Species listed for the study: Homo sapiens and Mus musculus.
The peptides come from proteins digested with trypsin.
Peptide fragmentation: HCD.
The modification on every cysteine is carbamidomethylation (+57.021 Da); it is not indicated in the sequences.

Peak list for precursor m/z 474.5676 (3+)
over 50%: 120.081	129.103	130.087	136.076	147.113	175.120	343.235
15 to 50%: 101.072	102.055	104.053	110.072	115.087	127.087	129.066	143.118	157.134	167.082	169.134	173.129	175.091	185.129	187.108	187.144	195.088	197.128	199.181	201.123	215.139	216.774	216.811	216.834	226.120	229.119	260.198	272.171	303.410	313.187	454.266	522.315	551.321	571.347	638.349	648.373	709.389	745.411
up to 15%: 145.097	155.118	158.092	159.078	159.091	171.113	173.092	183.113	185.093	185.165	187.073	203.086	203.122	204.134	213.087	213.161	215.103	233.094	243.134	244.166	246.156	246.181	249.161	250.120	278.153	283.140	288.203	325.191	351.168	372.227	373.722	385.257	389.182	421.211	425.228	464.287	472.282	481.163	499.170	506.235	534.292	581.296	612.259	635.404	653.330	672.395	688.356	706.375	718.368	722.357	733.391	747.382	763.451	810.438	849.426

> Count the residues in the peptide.
14 residues long.

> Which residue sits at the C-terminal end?
Lysine, symbol K.

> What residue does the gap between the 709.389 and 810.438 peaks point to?
The gap amounts to 101.049; the matching residue is threonine (T) at residue mass 101.048.

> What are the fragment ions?
110.072 -> imm H | 120.081 -> imm F | 129.103 -> y1-H2O+ | 130.087 -> y1-NH3+ | 147.113 -> y1+ | 195.088 -> b2+ | 204.134 -> y3++ | 260.198 -> y2+ | 464.287 -> y4+ | 481.163 -> b5-H2O+ | 499.170 -> b5+ | 534.292 -> y11++ | 551.321 -> y5+ | 612.259 -> b6+ | 638.349 -> y6+ | 709.389 -> y7+ | 810.438 -> y8+

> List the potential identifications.
GHCGSLTASSGFLK
Match confidence: 99%
Probable second peptide in the scan: LAQIHIPR, charge 2, m/z 474.29; its peaks: 175.120 -> y1+ | 185.129 -> b2+ | 272.171 -> y2+ | 313.187 -> b3+ | 385.257 -> y3+ | 522.315 -> y4+ | 635.404 -> y5+